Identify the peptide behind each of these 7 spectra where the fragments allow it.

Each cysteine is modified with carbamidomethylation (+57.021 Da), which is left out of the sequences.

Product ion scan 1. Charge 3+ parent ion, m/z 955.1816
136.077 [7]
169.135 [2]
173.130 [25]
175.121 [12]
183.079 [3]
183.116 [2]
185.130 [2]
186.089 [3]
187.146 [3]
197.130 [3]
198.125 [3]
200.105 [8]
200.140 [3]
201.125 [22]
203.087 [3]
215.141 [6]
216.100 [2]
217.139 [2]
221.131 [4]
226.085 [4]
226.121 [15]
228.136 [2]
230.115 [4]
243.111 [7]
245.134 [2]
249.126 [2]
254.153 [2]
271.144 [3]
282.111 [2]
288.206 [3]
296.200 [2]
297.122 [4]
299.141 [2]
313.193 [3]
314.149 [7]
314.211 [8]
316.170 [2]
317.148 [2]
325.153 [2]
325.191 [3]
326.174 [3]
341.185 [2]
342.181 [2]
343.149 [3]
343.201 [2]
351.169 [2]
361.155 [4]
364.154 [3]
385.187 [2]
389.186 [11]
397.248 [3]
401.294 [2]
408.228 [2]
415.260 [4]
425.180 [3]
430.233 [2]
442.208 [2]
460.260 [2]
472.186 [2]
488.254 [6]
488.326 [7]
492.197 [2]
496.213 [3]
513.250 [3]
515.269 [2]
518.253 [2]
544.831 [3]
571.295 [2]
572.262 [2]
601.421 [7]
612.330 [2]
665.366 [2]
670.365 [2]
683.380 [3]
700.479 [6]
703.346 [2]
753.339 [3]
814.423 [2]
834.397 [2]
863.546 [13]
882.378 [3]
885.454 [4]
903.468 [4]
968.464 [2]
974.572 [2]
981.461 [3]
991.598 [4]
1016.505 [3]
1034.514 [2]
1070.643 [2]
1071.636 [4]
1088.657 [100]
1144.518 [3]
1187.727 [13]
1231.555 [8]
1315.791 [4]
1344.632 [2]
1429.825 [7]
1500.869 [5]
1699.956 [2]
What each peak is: 175.12 (y1+ +R); 288.21 (y2+ +L); 401.29 (y3+ +L); 488.33 (y4+ +S); 700.48 (y6+ +VL); 863.55 (y7+ +Y); 991.60 (y8+ +Q); 1088.66 (y9+ +P); 544.83 (y9++); 1187.73 (y10+ +V); 1315.79 (y11+ +Q); 1429.83 (y12+ +N); 1500.87 (y13+ +A); 1699.96 (y15+ +AQ); 201.13 (b2+ +SI); 314.21 (b3+ +L); 415.26 (b4+ +T); 903.47 (b9+); 974.57 (y8-NH3+); 1070.64 (y9-H2O+); 1071.64 (y9-NH3+); 183.12 (b2-H2O+); 296.20 (b3-H2O+); 397.25 (b4-H2O+); 683.38 (b7-H2O+); 814.42 (b8-H2O+); 885.45 (b9-H2O+); 173.13 (a2+); 169.14 (int(VP-CO)); 185.13 (int(IA)); 186.09 (int(AN)); 187.15 (int(LT-CO)); 197.13 (int(VP)); 198.13 (int(PQ-CO)); 200.11 (int(AQ)); 200.14 (int(QV-CO)); 203.09 (int(AM)); 215.14 (int(LT)); 216.10 (int(QS)); 226.12 (int(PQ)); 228.14 (int(QV)); 230.12 (int(TQ)); 243.11 (int(NQ)); 271.14 (int(AQA)); 299.14 (int(TQS-H2O)); 313.19 (int(IAQ)); 314.15 (int(QAN)); 317.15 (int(TQS)); 325.19 (int(QVP)); 342.18 (int(NQV)); 343.20 (int(LTQ)); 361.16 (int(SAMA)); 385.19 (int(AQAN)); 389.19 (int(PQY)); 430.23 (int(LTQS)); 442.21 (int(QANQ)); 488.25 (int(VPQY)); 136.08 (imm. Y)
Likeliest peptide: SILTQSAMAM(+15.99)IAQANQVPQYVLSLLR with an M+1 precursor (confidence 0.90); SILTQSAMAM(+15.99)IAQ(+0.98)ANQVPQYVLSLLR (confidence 0.05)
The extra dalton could be deamidation or an isotope peak.
Calculated mass: 2861.5143 Da | Explained intensity: 77%

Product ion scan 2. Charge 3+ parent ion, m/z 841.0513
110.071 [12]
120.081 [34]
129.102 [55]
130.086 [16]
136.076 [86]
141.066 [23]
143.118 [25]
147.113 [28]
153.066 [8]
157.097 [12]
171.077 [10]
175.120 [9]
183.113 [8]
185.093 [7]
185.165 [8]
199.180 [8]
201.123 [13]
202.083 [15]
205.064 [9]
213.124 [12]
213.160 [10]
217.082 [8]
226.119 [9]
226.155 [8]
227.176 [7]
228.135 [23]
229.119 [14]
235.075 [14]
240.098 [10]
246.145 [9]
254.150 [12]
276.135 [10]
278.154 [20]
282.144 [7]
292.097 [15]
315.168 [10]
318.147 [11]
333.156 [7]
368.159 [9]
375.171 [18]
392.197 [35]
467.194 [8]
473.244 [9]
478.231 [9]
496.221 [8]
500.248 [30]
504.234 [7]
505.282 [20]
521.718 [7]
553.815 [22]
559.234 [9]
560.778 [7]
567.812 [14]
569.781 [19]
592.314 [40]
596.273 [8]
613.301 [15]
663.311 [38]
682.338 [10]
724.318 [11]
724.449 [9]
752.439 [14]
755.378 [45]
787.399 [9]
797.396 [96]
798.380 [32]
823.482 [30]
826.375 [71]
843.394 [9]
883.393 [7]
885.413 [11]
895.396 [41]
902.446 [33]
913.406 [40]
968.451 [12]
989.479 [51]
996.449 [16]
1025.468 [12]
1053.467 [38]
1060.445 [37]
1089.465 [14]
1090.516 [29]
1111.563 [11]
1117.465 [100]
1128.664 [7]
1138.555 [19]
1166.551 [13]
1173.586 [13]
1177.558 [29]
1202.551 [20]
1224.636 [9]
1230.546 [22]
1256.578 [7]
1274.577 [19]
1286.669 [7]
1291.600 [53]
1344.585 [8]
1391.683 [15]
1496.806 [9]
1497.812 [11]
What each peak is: 147.11 (y1+ +K); 278.15 (y2+ +M); 392.20 (y3+ +N); 505.28 (y4+ +L); 592.31 (y5+ +S); 755.38 (y6+ +Y); 902.45 (y7+ +F); 989.48 (y8+ +S); 1090.52 (y9+ +T); 1177.56 (y10+ +S); 1291.60 (y11+ +N); 500.25 (b4+); 663.31 (b5+ +Y); 826.38 (b6+ +Y); 913.41 (b7+ +S); 1060.45 (b8+ +M(+15.99)); 1117.47 (b9+ +G); 559.23 (b9++); 1230.55 (b10+ +I); 1344.59 (b11+ +N); 129.10 (y1-H2O+); 130.09 (y1-NH3+); 375.17 (y3-NH3+); 885.41 (y7-NH3+); 1274.58 (y11-NH3+); 895.40 (b7-H2O+); 996.45 (b8-CH4SO+); 521.72 (b8-H2O++); 1053.47 (b9-CH4SO+); 1166.55 (b10-CH4SO+); 798.38 (a6+); 1089.47 (a9+); 1202.55 (a10+); 183.11 (int(SL-H2O)); 201.12 (int(SL)); 202.08 (int(NS)); 205.06 (int(M(+15.99)G)); 228.14 (int(IN)); 235.08 (int(SM(+15.99))); 292.10 (int(SM(+15.99)G)); 315.17 (int(INS)); 318.15 (int(M(+15.99)GI)); 478.23 (int(YSLN)); 120.08 (imm. F); 136.08 (imm. Y)
Likeliest peptide: LRDDYYSM(+15.99)GINSTSFYSLNMK (confidence 0.99)
Calculated mass: 2520.1301 Da | Precursor mass error: +0.8 ppm | Explained intensity: 65%

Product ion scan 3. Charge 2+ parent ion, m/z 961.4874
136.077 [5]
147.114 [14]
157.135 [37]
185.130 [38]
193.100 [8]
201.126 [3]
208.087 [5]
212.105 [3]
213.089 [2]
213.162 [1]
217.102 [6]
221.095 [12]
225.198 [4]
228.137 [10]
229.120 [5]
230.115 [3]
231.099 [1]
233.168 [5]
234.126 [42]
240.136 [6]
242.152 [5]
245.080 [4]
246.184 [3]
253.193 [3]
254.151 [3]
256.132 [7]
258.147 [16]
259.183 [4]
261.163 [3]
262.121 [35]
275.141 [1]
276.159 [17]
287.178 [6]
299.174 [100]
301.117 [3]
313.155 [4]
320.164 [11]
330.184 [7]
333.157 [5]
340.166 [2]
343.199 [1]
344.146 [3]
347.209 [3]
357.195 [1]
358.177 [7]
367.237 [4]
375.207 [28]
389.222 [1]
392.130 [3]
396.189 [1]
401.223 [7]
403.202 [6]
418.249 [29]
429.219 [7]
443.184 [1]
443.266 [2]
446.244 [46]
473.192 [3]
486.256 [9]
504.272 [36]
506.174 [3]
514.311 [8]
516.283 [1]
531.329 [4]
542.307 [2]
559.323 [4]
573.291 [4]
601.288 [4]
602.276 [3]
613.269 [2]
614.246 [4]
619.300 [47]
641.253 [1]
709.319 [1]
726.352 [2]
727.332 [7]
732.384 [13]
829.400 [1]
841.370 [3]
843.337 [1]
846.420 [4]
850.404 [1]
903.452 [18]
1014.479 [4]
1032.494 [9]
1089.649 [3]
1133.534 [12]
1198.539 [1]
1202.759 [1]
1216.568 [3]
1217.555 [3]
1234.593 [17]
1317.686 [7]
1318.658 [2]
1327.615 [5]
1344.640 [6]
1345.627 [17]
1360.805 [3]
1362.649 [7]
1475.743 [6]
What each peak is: 147.11 (y1+ +K); 276.16 (y2+ +E); 504.27 (y4+ +EV); 619.30 (y5+ +N(+0.98)); 732.38 (y6+ +L); 903.45 (y8+ +GN); 1032.49 (y9+ +E); 1133.53 (y10+ +T); 1234.59 (y11+ +T); 1362.65 (y12+ +Q); 1475.74 (y13+ +I); 185.13 (b2+ +AI); 299.17 (b3+ +N); 446.24 (b4+ +F); 258.15 (y2-H2O+); 486.26 (y4-H2O+); 601.29 (y5-H2O+); 602.28 (y5-NH3+); 829.40 (y7-NH3+); 1014.48 (y9-H2O+); 1217.56 (y11-NH3+); 1344.64 (y12-H2O+); 1345.63 (y12-NH3+); 429.22 (b4-NH3+); 542.31 (b5-NH3+); 157.14 (a2+); 418.25 (a4+); 201.13 (int(LN(+0.98)-CO)); 212.11 (int(QT-H2O)); 213.09 (int(TE-H2O)); 228.14 (int(IN)); 229.12 (int(LN(+0.98))); 230.12 (int(QT)); 231.10 (int(TE)); 233.17 (int(FI-CO)); 234.13 (int(NF-CO)); 242.15 (int(IQ)); 245.08 (int(N(+0.98)E)); 261.16 (int(FI)); 262.12 (int(NF)); 301.12 (int(EGN)); 343.20 (int(IQT)); 344.15 (int(N(+0.98)EV)); 375.21 (int(INF)); 389.22 (int(FIQ)); 473.19 (int(N(+0.98)EVE))
Likeliest peptide: AINFIQTTEGNLN(+0.98)EVEK with an M+1 precursor (confidence 0.99)
Calculated mass: 1919.9476 Da | Explained intensity: 76%

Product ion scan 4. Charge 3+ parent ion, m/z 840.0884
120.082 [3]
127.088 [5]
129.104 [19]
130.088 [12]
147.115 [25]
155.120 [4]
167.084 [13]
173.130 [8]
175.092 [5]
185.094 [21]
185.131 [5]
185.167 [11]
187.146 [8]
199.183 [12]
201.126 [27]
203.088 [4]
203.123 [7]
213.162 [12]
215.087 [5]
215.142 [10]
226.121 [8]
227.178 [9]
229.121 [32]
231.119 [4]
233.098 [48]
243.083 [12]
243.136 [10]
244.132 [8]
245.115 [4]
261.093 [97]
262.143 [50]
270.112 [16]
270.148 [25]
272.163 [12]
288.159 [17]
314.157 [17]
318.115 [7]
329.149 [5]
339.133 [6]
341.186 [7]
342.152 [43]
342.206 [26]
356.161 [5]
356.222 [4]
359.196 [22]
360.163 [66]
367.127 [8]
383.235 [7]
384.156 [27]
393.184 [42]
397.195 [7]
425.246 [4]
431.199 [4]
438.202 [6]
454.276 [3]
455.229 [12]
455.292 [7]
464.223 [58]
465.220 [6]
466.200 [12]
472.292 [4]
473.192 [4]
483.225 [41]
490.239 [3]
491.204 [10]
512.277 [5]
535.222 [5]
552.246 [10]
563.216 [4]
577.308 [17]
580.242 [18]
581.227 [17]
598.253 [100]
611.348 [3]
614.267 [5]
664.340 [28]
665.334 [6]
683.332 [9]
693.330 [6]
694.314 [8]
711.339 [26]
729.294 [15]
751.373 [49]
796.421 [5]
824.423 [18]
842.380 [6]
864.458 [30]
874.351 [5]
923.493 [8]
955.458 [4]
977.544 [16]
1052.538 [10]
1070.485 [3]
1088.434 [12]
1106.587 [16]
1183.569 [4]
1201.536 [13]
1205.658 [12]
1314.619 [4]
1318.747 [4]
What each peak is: 147.12 (y1+ +K); 262.14 (y2+ +D); 393.18 (y3+ +M); 464.22 (y4+ +A); 577.31 (y5+ +I); 664.34 (y6+ +S); 751.37 (y7+ +S); 864.46 (y8+ +I); 977.54 (y9+ +L); 1106.59 (y10+ +E); 1205.66 (y11+ +V); 1318.75 (y12+ +I); 243.08 (b2+ +(-18.01)-EM); 342.15 (b3+ +V); 129.10 (y1-H2O+); 130.09 (y1-NH3+); 244.13 (y2-H2O+); 245.12 (y2-NH3+); 215.09 (a2+); 314.16 (a3+); 270.11 (int(PGD)); 270.15 (int(ISS-H2O)); 272.16 (int(SIA)); 288.16 (int(ISS)); 318.12 (int(AMD)); 329.15 (int(DNV)); 342.21 (int(DII)); 356.22 (int(ELI)); 359.20 (int(SSIA)); 384.16 (int(PGDN)); 431.20 (int(IAMD)); 455.29 (int(IIVE)); 483.23 (int(PGDNV)); 598.25 (int(PGDNVD)); 465.22 (y4+ 13C); 665.33 (y6+ 13C)
Likeliest peptide: (-18.01)-EMVM(+15.99)PGDNVDIIVELISSIAMDK with an M+1 precursor (confidence 0.75); (-18.01)-EMVM(+15.99)PGDN(+0.98)VDIIVELISSIAMDK (confidence 0.20)
The extra dalton could be deamidation or an isotope peak.

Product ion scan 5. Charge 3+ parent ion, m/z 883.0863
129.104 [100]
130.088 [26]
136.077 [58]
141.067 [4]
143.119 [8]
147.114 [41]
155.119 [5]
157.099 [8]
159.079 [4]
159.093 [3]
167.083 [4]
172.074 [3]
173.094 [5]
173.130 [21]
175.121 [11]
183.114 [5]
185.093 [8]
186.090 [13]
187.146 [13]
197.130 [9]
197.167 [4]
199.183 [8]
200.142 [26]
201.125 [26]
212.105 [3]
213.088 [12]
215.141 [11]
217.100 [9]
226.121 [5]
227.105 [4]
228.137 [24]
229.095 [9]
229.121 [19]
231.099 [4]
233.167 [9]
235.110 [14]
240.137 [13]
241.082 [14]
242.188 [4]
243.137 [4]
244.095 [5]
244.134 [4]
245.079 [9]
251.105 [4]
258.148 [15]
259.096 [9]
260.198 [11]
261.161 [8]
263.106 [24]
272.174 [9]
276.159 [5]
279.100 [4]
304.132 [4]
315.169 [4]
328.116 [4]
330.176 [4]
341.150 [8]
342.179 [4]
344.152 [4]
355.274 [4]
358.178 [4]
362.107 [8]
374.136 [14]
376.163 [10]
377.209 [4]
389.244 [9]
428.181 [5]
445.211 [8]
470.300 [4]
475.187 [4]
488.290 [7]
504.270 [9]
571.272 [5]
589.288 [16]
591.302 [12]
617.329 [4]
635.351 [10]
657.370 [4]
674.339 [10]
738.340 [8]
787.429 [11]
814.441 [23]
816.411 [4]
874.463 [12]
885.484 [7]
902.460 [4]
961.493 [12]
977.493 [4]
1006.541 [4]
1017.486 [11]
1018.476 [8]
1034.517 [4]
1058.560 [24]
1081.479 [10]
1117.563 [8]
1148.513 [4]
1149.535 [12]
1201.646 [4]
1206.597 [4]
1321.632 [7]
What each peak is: no assignments
Likeliest peptide: not identified

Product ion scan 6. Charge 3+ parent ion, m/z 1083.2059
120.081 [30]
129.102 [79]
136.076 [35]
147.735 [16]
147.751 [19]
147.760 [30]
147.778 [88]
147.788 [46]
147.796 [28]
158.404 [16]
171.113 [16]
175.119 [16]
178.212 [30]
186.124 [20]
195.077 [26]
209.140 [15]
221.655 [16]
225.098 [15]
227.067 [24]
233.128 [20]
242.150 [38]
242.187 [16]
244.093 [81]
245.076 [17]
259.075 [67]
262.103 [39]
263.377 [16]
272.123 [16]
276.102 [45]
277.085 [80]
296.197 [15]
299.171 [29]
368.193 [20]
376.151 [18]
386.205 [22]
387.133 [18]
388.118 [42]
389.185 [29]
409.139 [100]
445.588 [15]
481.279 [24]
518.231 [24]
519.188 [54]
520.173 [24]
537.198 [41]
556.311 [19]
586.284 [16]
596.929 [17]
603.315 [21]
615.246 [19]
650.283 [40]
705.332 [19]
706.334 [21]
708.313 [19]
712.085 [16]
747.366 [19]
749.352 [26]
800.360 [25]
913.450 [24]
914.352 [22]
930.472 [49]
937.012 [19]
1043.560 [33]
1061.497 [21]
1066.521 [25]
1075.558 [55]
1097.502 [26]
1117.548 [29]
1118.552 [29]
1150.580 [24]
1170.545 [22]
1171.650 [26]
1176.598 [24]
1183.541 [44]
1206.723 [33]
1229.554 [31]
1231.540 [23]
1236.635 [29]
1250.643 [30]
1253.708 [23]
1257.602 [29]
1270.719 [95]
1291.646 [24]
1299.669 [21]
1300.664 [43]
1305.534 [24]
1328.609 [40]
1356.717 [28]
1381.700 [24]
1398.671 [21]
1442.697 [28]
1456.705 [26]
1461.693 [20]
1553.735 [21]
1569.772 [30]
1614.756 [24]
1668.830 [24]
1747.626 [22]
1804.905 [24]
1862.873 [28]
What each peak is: 262.10 (y2+ +EN); 409.14 (y3+ +M(+15.99)); 537.20 (y4+ +Q); 650.28 (y5+ +L); 749.35 (y6+ +V); 171.11 (b2+ +IG); 299.17 (b3+ +Q); 386.21 (b4+ +S); 930.47 (b9+); 1043.56 (b10+ +I); 1171.65 (b11+ +K); 1270.72 (b12+ +V); 937.01 (b17++); 1176.60 (b21++); 1299.67 (b23++ +FV); 244.09 (y2-H2O+); 245.08 (y2-NH3+); 519.19 (y4-H2O+); 520.17 (y4-NH3+); 586.28 (y5-CH4SO+); 1061.50 (y9-CH4SO+); 368.19 (b4-H2O+); 481.28 (b5-H2O+); 800.36 (b8-NH3+); 913.45 (b9-NH3+); 1206.72 (b12-CH4SO+); 376.15 (int(PYD)); 389.19 (int(LQM(+15.99))); 518.23 (int(LQM(+15.99)E)); 603.32 (int(PYDKV)); 120.08 (imm. F); 136.08 (imm. Y)
Likeliest peptide: IGQSIM(+15.99)NGIIKVPYDKVSYDNFVLQM(+15.99)EN (confidence 0.99)
Calculated mass: 3246.5941 Da | Precursor mass error: +0.5 ppm | Explained intensity: 36%

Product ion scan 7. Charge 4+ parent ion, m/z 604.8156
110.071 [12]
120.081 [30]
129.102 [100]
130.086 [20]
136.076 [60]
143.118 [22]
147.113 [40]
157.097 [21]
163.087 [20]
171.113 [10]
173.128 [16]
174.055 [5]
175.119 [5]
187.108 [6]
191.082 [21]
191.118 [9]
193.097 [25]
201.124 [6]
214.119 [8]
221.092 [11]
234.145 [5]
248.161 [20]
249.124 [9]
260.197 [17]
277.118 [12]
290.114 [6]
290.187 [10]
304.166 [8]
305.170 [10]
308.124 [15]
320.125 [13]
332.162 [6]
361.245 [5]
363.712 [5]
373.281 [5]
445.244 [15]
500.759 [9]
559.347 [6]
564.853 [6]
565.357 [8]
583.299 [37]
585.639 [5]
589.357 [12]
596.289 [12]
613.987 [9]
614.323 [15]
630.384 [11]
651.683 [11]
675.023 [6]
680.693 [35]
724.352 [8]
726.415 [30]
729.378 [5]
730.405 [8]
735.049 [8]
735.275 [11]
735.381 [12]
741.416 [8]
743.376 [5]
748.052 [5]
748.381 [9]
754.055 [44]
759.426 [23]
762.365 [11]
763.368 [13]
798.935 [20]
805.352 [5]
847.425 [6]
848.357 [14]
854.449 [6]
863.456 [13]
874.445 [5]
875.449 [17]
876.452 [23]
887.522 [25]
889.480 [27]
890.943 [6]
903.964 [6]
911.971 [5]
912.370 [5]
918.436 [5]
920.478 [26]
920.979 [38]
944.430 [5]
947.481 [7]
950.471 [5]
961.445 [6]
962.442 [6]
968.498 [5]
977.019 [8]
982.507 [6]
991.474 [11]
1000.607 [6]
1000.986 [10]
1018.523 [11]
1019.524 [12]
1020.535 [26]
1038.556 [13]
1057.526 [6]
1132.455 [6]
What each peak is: 147.11 (y1+ +K); 260.20 (y2+ +L); 373.28 (y3+ +L); 559.35 (y5+ +GE); 630.38 (y6+ +A); 759.43 (y7+ +E); 887.52 (y8+ +K); 1000.61 (y9+ +I); 564.85 (y10++ +K); 730.41 (y13++ +DTD); 798.94 (y14++ +H); 863.46 (y15++ +E); 920.48 (y16++ +N); 613.99 (y16+++); 977.02 (y17++ +I); 651.68 (y17+++); 1020.54 (y18++ +S); 680.69 (y18+++); 735.05 (y19+++ +Y); 754.06 (y20+++ +G); 129.10 (y1-H2O+); 130.09 (y1-NH3+); 741.42 (y7-H2O+); 854.45 (y15-H2O++); 911.97 (y16-NH3++); 968.50 (y17-NH3++); 290.11 (int(GYS-H2O)); 308.12 (int(GYS)); 110.07 (imm. H); 136.08 (imm. Y); 565.36 (y10++ 13C); 614.32 (y16+++ 13C); 735.38 (y19+++ 13C); 920.98 (y16++ 13C)
Likeliest peptide: (+42.01)-LGYSINEHDTDKIKEAGELLK with an M+1 precursor (confidence 0.99)
Calculated mass: 2414.2329 Da | Explained intensity: 47%

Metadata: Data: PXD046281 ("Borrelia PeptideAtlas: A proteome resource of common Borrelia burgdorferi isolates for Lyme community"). Species of origin: Borreliella burgdorferi.